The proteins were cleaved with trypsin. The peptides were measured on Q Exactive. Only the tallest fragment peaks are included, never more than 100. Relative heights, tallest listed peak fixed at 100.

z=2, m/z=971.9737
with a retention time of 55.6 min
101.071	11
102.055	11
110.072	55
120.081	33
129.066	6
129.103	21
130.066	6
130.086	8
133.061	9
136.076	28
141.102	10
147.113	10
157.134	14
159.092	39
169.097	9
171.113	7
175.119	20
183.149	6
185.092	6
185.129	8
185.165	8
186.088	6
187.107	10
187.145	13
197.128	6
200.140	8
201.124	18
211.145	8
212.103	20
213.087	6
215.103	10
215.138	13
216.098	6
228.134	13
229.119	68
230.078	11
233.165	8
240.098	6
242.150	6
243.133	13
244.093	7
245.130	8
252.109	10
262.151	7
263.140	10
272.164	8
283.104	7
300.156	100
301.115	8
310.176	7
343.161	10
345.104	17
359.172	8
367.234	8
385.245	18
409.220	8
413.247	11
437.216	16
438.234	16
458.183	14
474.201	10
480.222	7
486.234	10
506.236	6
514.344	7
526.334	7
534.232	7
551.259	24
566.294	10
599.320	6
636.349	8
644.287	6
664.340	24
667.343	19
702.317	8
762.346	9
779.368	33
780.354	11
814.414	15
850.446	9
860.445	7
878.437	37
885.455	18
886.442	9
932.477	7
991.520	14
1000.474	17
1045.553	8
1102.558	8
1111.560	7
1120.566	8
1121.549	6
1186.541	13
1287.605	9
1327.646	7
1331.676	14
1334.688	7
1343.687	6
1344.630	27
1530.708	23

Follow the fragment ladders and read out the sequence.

The precursor appears at m/z 971.9737 with charge 2+; its neutral mass is 1941.933 Da.

y ions: C-terminus first, starting mass water plus a proton (19.018):
y1 147.113: +128.095 = K
y2 310.176: +163.063 = Y
y ion 438.234: +128.058 = a gap that fits Q, or A + G (order open)
y ion 566.294: +128.060 = Q
y ion 667.343: +101.049 = T
y ion 814.414: +147.071 = F
y ion 885.455: +71.041 = A
y ion 1000.474: +115.019 = D
y ion 1186.541: +186.067 = W
y ion 1287.605: +101.064 = T
y ion 1344.630: +57.025 = G
y ion 1530.708: +186.078 = W
Between the last y ion and the whole peptide (MH+): 412.23 = residues not identified by this step

b series, reading in from the N-terminus, initial value a proton (1.007):
b2 229.119: +228.112 = a gap that fits D + L/I, or E + V, or M + P (order open)
b3 300.156: +71.037 = A
b4 413.247: +113.091 = L/I
b5 599.320: +186.073 = W

So far the sequence reads [228.112 Da]ALWGTWDAFTQ[128.058 Da]YK, with masses in place of the unread parts. Read L as L or I.

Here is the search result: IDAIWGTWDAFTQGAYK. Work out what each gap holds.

- ID: calculated 228.111, observed 228.112
- GA: calculated 128.059, observed 128.058
Total: 1941.926 Da calculated, 1941.933 Da from the precursor.

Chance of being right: 99%
Assignments: 101.071 -> Q immonium, 120.081 -> F immonium, 129.103 -> y(1)-H2O, 130.086 -> y(1)-NH3, 136.076 -> Y immonium, 147.113 -> y(1), 159.092 -> W immonium, 201.124 -> a(2), 229.119 -> b(2), 272.164 -> a(3), 300.156 -> b(3), 310.176 -> y(2), 385.245 -> a(4), 413.247 -> b(4), 438.234 -> y(4), 474.201 -> int TWDA, 486.234 -> int DAIW, 566.294 -> y(5), 599.320 -> b(5), 667.343 -> y(6), 814.414 -> y(7), 885.455 -> y(8), 1000.474 -> y(9), 1186.541 -> y(10), 1287.605 -> y(11), 1344.630 -> y(12), 1530.708 -> y(13)